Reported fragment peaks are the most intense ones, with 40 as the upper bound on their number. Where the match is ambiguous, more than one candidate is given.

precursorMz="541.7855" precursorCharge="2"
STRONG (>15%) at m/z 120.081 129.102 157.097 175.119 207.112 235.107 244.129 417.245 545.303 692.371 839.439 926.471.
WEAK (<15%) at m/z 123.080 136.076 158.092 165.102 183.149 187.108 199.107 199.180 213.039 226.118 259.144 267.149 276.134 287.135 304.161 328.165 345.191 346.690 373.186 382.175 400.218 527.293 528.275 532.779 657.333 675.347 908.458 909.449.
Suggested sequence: GVSFFQLER, very strong
Mods: none
Molecular formula: C50H75N13O14
Error: +0.7 ppm
Bond coverage: 7 of 8
Measured neutral mass: 1081.556 Da
Order not shown by the fragments: G1-V2
Marked peaks: Imm-F 120.081, a2 129.102, b2 157.097, y1-NH3 158.092, y1 175.119, internal VS 187.108, internal SF-CO 207.112, b3-H2O 226.118, internal SF 235.107, b3 244.129, internal FQ 276.134, y2-NH3 287.135, y2 304.161, y5^2+ 346.690, b4-H2O 373.186, internal SFF 382.175, y3-NH3 400.218, y3 417.245, y4-H2O 527.293, y4-NH3 528.275, precursor-H2O^2+ 532.779, y4 545.303, y5-NH3 675.347, y5 692.371, y6 839.439, y7-NH3 909.449, y7 926.471

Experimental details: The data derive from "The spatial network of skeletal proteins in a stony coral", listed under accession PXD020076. The specimen is from Stylophora pistillata. The sample: material: skeleton (cleaned skeletal powder); treatment: BS3 cross-linking; extract: EDTA-insoluble skeletal organic matrix. Proteolysis was carried out with trypsin. The mass spectrometer used for acquisition was Q Exactive HF.